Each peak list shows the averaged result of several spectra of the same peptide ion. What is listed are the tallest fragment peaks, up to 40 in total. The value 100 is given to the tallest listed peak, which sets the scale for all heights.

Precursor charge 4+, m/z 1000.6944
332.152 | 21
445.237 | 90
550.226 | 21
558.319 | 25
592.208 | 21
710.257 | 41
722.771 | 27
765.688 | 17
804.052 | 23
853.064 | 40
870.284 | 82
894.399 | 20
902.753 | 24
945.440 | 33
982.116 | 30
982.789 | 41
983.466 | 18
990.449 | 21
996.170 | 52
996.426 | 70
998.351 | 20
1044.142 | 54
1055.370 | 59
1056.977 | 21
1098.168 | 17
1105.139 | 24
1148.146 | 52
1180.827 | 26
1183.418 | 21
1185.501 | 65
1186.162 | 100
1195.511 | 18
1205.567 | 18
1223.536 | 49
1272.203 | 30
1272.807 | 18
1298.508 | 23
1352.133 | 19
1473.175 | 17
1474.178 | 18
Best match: SPFIIMDDADVDHAVELAHFALFFN(deam)QGQC(cam)C(cam)C(cam)AGSR, probable
Elemental formula: C173H255N47O55S4
Explained intensity: 54%
Peak identities: 332.152 (b3), 445.237 (b4), 550.226 (y5), 558.319 (b5), 592.208 (y10^2), 710.257 (y6), 765.688 (b21^3), 870.284 (y7), 894.399 (y23^3), 990.449 (b9), 996.170 (precursor-H2O^4), 996.426 (precursor-NH3^4), 998.351 (y8), 1044.142 (b28^3), 1055.370 (y9), 1148.146 (y30^3), 1183.418 (y10), 1223.536 (y32^3), 1473.175 (b26^2)

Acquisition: This one is from Zea mays. For these spectra the fragmentation method was CID.